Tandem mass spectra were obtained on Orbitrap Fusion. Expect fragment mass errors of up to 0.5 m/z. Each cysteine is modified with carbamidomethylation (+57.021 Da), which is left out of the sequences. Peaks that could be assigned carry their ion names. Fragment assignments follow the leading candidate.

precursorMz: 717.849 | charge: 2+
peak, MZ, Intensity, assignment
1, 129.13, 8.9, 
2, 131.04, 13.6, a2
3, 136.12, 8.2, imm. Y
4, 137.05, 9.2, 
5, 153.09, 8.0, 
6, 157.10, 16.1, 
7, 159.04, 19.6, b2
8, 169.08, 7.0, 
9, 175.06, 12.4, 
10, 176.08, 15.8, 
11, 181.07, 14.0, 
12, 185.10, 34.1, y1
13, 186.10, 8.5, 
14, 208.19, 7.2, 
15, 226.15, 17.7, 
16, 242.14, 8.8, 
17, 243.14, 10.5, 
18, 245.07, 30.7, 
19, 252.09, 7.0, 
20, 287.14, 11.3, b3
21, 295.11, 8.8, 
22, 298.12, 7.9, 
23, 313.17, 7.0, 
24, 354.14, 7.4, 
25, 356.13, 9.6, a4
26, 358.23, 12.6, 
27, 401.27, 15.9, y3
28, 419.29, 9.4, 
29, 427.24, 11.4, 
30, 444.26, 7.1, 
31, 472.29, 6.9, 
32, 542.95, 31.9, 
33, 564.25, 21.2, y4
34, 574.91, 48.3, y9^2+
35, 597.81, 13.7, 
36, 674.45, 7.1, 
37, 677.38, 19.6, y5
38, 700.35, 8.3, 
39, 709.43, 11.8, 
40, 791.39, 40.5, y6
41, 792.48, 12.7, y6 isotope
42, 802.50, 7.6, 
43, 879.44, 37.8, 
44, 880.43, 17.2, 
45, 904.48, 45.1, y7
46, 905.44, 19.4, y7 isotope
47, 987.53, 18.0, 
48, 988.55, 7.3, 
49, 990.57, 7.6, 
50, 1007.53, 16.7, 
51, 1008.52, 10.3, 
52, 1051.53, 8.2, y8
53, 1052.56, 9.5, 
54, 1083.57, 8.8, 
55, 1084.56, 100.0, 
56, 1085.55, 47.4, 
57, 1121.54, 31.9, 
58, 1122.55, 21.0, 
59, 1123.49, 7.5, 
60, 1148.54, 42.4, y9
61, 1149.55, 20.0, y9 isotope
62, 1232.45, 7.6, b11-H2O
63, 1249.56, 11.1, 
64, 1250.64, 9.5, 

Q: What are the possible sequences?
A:
1. TGQPM[Oxidation]INLYTDR[Label:13C(6)15N(4)]	0.99

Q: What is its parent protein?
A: RNA-binding protein FUS (FUS, P35637), residues 317 to 328.

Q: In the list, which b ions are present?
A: b2 and b3.

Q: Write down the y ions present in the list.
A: y1, y3, y4, y5, y6, y7, y8 and y9.

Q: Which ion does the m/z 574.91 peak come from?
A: Peak at m/z 574.91, assigned y9^2+: the last 9 residues (PMINLYTDR), charge 2+.